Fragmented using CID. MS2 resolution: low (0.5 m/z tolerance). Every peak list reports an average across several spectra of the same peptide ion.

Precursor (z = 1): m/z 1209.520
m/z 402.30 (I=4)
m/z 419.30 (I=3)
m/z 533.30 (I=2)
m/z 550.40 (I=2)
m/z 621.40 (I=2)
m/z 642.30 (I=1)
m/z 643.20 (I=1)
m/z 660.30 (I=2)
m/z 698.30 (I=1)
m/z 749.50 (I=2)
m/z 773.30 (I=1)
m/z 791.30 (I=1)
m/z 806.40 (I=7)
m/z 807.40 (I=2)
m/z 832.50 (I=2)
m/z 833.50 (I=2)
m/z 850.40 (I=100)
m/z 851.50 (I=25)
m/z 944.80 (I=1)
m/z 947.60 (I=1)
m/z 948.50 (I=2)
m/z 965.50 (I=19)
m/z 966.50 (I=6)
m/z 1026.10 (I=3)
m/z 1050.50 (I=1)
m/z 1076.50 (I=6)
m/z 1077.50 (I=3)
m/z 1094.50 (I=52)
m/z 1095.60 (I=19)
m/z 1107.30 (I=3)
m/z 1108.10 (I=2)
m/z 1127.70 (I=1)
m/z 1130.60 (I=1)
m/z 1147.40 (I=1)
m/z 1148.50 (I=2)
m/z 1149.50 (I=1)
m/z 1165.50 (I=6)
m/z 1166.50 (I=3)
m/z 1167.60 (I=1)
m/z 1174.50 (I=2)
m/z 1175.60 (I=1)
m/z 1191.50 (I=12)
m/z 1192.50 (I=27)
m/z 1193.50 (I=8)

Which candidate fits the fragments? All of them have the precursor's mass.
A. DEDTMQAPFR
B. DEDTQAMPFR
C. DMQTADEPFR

Chosen: B (DEDTQAMPFR). Ion types: b and y; matched: 6 for A, 9 for B and 3 for C.

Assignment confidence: high
What each peak is: 660.30 (b6), 749.50 (y6), 850.40 (y7), 851.50 (y7 isotope), 965.50 (y8), 966.50 (y8 isotope), 1094.50 (y9), 1095.60 (y9 isotope), 1191.50 (parent-H2O), 1192.50 (parent-NH3)